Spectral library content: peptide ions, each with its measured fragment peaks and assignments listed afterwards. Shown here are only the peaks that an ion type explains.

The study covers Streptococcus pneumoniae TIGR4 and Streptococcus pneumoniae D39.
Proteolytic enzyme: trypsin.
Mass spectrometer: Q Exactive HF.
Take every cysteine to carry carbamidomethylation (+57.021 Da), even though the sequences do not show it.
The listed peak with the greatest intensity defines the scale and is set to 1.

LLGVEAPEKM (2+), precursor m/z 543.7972
<pre>
84.081 (0.09) (immonium K-NH3)
86.097 (1.00) (immonium L/I)
129.102 (0.40) (int. GV-CO)
157.097 (0.19) (int. GV)
199.180 (0.70) (a2)
278.152 (0.22) (y2)
284.196 (0.11) (b3)
355.196 (0.30) (int. PEK)
504.246 (0.42) (y4)
860.408 (0.12) (y8)
</pre>
Estimated confidence: firm, 99%

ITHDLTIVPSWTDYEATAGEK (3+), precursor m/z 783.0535
<pre>
185.092 (0.21) (int. PS)
333.177 (0.35) (y3)
354.143 (0.20) (int. THD)
404.214 (0.37) (y4)
449.208 (0.32) (b4-H2O)
467.220 (0.43) (b4)
505.253 (0.33) (y5)
576.300 (0.59) (y6)
663.356 (0.99) (b6-H2O)
681.354 (0.76) (b6)
705.340 (0.39) (y7)
776.440 (1.00) (b7-H2O)
794.429 (0.48) (b7)
893.507 (0.42) (b8)
983.420 (0.48) (y9)
1084.480 (0.77) (y10)
1270.570 (0.33) (y11)
</pre>
Estimated confidence: firm, 99%

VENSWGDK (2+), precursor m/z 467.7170
<pre>
72.081 (1.00) (immonium V)
102.055 (0.46) (immonium E)
147.113 (0.18) (y1)
159.092 (0.16) (immonium W)
201.123 (0.62) (a2)
229.117 (0.21) (b2)
262.139 (0.07) (y2)
319.160 (0.32) (y3)
359.135 (0.05) (int. WGD)
505.245 (0.13) (y4)
592.269 (0.09) (y5)
706.318 (0.12) (y6)
</pre>
Estimated confidence: firm, 99%